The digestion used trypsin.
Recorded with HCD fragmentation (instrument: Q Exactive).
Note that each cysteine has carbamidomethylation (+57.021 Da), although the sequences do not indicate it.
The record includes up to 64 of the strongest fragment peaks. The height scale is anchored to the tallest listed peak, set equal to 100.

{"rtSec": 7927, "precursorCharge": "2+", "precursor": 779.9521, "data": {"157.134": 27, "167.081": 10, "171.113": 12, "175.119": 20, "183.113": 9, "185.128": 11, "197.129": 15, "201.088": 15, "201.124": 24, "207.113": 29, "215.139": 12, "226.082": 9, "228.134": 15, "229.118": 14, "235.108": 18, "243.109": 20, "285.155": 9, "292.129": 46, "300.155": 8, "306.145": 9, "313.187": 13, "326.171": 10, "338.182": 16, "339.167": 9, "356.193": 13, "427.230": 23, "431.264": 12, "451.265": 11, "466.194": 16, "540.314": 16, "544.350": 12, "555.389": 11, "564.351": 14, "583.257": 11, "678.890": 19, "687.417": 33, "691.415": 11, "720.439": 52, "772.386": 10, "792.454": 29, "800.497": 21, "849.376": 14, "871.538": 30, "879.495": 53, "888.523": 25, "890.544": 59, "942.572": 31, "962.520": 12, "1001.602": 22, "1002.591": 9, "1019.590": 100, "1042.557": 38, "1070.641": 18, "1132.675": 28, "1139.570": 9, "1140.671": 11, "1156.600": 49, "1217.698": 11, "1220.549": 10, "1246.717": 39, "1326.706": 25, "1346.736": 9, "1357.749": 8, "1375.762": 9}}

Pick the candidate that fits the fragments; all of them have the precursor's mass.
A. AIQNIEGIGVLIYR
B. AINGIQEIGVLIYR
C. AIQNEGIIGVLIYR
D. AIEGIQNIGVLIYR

A, i.e. AIQNIEGIGVLIYR. Tally of matched b and y ions: 13 for A, 7 for B, 10 for C and 6 for D.

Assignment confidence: 0.99
Matched peaks:
1019.59,y9+
890.54,y8+
720.44,y6+
1246.72,y11+
1132.68,y10+
157.13,a2+
427.23,b4+
175.12,y1+
678.89,y12-H2O++
338.18,y2+
540.31,b5+
228.13,internal GIG
564.35,y4+
313.19,b3+
356.19,internal IQN
185.13,b2+
451.27,y3+
300.16,internal IEG
1357.75,y12-NH3+
Probably co-isolated: AYGLNYSTFINGLK/2 at m/z 780.91, with b2+ 235.11, b3+ 292.13, y4+ 431.26, y5+ 544.35, y6+ 691.42, y8+ 879.50, y9+ 1042.56, y10+ 1156.60, y12+ 1326.71